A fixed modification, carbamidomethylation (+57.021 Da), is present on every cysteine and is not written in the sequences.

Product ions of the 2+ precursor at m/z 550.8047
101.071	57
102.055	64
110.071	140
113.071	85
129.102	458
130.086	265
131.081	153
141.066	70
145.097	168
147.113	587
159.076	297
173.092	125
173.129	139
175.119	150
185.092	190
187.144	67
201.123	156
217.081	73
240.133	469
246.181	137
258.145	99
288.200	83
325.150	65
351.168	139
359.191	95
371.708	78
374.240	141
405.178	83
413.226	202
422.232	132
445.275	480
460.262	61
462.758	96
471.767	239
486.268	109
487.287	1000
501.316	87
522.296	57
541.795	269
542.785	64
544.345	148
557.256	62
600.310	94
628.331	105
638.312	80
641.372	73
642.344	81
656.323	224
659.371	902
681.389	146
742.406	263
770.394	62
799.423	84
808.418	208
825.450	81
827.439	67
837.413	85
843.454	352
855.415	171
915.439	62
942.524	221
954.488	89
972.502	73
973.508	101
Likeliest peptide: AGLAEDVAQVK
Posterior probability: 0.90
Could also be: none
Intensity explained: 39%
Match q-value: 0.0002
Neutral mass: 1099.595 Da
Interpreted peaks:
101.071	57 a2
102.055	64 imm(E)
110.071	140 unknown
113.071	85 unknown
129.102	458 y1-H2O
130.086	265 y1-NH3
131.081	153 unknown
141.066	70 unknown
145.097	168 unknown
147.113	587 y1
159.076	297 unknown
173.092	125 unknown
173.129	139 unknown
175.119	150 unknown
185.092	190 unknown
187.144	67 unknown
201.123	156 unknown
217.081	73 unknown
240.133	469 unknown
246.181	137 y2
258.145	99 unknown
288.200	83 unknown
325.150	65 unknown
351.168	139 unknown
359.191	95 unknown
371.708	78 unknown
374.240	141 y3
405.178	83 unknown
413.226	202 unknown
422.232	132 unknown
445.275	480 y4
460.262	61 unknown
462.758	96 unknown
471.767	239 unknown
486.268	109 unknown
487.287	1000 unknown
501.316	87 unknown
522.296	57 unknown
541.795	269 precursor-H2O^2+
542.785	64 unknown
544.345	148 y5
557.256	62 b6
600.310	94 unknown
628.331	105 a7
638.312	80 b7-H2O
641.372	73 unknown
642.344	81 y6-NH3
656.323	224 b7
659.371	902 y6
681.389	146 unknown
742.406	263 unknown
770.394	62 unknown
799.423	84 unknown
808.418	208 unknown
825.450	81 unknown
827.439	67 unknown
837.413	85 b9-H2O
843.454	352 unknown
855.415	171 b9
915.439	62 unknown
942.524	221 unknown
954.488	89 b10
972.502	73 unknown
973.508	101 unknown

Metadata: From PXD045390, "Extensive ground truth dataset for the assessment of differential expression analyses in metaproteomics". The peptides result from digestion with trypsin. Instrument: Orbitrap Exploris 480; fragmentation: HCD.